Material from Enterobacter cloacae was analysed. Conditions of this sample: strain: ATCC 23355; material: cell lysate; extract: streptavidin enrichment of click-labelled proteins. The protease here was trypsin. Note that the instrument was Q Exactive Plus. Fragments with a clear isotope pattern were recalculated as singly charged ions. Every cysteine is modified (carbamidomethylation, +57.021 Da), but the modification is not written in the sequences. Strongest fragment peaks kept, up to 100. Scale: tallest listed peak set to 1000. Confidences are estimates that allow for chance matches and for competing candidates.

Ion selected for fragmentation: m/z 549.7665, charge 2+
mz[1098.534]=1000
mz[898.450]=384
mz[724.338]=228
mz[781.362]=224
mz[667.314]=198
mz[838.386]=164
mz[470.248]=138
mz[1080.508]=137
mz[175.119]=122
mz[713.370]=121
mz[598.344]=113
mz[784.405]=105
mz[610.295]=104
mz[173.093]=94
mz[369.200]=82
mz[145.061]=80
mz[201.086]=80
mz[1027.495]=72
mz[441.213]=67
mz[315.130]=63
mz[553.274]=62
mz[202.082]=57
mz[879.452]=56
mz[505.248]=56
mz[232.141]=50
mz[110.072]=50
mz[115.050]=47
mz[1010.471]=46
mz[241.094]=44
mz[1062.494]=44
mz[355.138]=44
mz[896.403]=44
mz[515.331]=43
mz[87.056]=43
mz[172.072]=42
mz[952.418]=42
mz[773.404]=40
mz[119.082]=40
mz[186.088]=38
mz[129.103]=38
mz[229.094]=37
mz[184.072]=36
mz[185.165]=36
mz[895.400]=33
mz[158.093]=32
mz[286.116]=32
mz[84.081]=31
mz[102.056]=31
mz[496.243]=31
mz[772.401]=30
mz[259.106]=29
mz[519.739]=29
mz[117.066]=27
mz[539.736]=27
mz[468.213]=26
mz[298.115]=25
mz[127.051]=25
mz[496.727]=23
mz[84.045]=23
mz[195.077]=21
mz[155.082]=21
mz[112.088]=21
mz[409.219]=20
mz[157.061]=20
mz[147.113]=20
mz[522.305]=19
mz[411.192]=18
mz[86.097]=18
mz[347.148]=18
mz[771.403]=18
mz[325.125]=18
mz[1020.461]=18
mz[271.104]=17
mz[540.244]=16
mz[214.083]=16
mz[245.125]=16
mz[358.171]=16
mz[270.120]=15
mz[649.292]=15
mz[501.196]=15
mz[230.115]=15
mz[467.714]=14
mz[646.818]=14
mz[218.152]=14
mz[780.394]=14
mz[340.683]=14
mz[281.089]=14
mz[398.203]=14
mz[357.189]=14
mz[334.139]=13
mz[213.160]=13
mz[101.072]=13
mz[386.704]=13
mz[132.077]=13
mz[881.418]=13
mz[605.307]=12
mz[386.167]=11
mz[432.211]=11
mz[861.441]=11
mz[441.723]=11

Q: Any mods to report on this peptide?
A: No.

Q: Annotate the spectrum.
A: {"y1": 175.119, "y2": 232.141, "y3": 369.200, "y4": 470.248, "y5": 598.344, "y6": 713.370, "y6++": 357.189, "y7": 784.405, "y8": 898.450, "y9": 1027.495, "b2": 201.086, "b3": 315.130, "b4": 386.167, "b5": 501.196, "y1-NH3": 158.093, "y8-NH3": 881.418, "y8-NH3++": 441.213, "y9-NH3": 1010.471, "y9-H2O++": 505.248, "a2": 173.093, "a4": 358.171, "p": 1098.534, "imm E-H2O": 84.045, "imm K-NH3": 84.081, "imm N": 87.056, "imm E": 102.056, "imm H": 110.072, "imm R-NH3": 112.088}

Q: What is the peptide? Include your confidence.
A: AENADKTHGR
How sure: firm

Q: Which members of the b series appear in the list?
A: b2, b3, b4 and b5.

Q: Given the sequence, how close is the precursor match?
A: The mass error is -2.7 ppm, as the calculated m/z is 549.7680.

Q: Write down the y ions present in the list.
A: y1, y2, y3, y4, y5, y6, y7, y8 and y9.

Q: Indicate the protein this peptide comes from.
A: nitrate reductase (quinone) (narG, A0A0M7FS74), residues 527 to 536; it is shared, with other genes numbering 8.